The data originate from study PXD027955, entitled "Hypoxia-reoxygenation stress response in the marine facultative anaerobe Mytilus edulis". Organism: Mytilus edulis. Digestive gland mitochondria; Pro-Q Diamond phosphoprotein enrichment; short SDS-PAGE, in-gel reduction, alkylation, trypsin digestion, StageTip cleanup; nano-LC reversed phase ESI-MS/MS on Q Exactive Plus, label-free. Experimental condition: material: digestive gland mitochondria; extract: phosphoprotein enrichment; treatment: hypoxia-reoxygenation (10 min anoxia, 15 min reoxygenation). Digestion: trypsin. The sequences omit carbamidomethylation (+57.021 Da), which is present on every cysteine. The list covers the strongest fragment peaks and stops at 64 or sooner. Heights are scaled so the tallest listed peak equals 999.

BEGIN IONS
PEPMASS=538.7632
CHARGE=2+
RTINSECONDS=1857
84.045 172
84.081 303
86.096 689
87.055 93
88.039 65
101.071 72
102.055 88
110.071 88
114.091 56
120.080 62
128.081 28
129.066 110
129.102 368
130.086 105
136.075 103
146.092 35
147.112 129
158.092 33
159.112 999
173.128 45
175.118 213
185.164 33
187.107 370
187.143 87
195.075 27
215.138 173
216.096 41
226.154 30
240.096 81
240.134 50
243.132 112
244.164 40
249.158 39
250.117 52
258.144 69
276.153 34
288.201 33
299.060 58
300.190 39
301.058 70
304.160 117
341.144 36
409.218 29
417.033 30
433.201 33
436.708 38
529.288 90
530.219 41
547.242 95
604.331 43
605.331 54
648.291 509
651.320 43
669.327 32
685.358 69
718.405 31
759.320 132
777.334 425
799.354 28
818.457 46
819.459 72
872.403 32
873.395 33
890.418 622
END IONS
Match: SVLETNEER
Est. probability: 99%
Modifications: none
Mass error: -2.5 ppm
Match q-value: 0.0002
Order not shown by the fragments: S1-V2
Peaks accounted for:
84.045,E-H2O immonium
86.096,L/I immonium
87.055,N immonium
102.055,E immonium
158.092,y1-NH3
159.112,a2
175.118,y1
187.107,b2
215.138,internal-LE-CO
216.096,internal-TN
243.132,internal-LE
300.190,b3
304.160,y2
433.201,y3
436.708,y7-H2O(2+)
530.219,y4-NH3
547.242,y4
648.291,y5
759.320,y6-H2O
777.334,y6
872.403,y7-H2O
873.395,y7-NH3
890.418,y7